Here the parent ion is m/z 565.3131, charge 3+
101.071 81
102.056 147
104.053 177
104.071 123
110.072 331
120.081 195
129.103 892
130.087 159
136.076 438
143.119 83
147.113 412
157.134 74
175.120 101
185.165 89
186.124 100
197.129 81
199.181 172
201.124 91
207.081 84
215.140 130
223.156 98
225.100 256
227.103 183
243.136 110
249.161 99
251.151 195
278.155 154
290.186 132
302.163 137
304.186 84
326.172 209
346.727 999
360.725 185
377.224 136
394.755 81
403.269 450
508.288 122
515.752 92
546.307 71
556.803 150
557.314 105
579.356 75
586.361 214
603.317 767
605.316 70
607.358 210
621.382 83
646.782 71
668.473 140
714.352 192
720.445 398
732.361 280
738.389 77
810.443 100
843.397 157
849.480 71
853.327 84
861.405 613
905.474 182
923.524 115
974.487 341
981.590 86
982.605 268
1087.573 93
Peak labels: 129.103 = y_1-H2O | 603.317 = y_5 | 861.405 = y_7 | 147.113 = y_1 | 720.445 = b_6 | 974.487 = y_8 | 110.072 = imm(H) | 732.361 = y_6 | 607.358 = b_5 | 326.172 = internal PEV | 251.151 = b_2 | 714.352 = y_6-H2O | 360.725 = b_6^2+ | 227.103 = internal EP | 104.053 = imm(M) | 130.087 = y_1-NH3 | 843.397 = y_7-H2O | 278.155 = y_2 | 102.056 = imm(E) | 302.163 = y_5^2+ | 377.224 = y_3 | 215.140 = internal LE-CO | 508.288 = b_4 | 243.136 = internal LE | 223.156 = a_2 | 1087.573 = y_9 | 304.186 = b_5^2+ | 546.307 = b_9^2+
Sequence: HLKEVLLEEPEVMK (secure)
Elemental formula: C76H128N18O23S
Precursor mass error: +3.2 ppm
Organism: Methanococcus maripaludis

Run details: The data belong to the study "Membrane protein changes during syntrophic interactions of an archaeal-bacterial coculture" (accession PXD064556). Species listed for the study: Nitratidesulfovibrio vulgaris str. Hildenborough and Methanococcus maripaludis S2. The sample: treatment: monoculture; material: whole cells; medium: CCMA medium, anaerobic, 37 °C; time: stationary phase. Digestion: trypsin. For these measurements the instrument was Orbitrap Exploris 480 and fragmentation was done by HCD.